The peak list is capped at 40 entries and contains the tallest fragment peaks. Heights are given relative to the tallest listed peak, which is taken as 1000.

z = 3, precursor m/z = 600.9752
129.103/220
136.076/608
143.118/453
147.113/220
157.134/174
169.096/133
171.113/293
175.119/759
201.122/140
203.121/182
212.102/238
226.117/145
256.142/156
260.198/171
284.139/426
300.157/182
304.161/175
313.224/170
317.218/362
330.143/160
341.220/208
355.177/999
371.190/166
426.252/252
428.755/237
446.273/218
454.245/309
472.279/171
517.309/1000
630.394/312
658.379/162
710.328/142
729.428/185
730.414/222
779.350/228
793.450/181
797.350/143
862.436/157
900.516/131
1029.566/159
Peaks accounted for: y(1)+ +R 175.12, y(4)+ +TAV 446.27, y(5)+ +A 517.31, y(6)+ +I 630.39, y(7)+ +Y 793.45, b(7)+ 710.33, b(8)-H2O+ 779.35, imm. Y 136.08
Peptide: VDGHGMLSPNYIATAVR
Match probability: 0.99
Formula: C78H125N23O24S | Theoretical neutral mass: 1799.8989 Da | Precursor mass error: +2.7 ppm | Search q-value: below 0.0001 | Protein: Glycosyltransferase family 2 protein (OGH68_13860, A0ABY6I9D7) | Observed mass: 1799.904 Da | Order not fixed by the main ion series: V1-L7, S8-N10, T14-V16

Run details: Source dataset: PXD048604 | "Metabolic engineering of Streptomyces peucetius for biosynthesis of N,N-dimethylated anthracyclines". The sample under study is from Streptomyces peucetius subsp. caesius. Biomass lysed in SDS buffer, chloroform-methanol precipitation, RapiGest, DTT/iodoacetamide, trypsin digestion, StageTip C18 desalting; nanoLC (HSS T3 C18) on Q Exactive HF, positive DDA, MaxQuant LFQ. Digestion: trypsin. The spectra come from Q Exactive HF, and fragmentation was by HCD.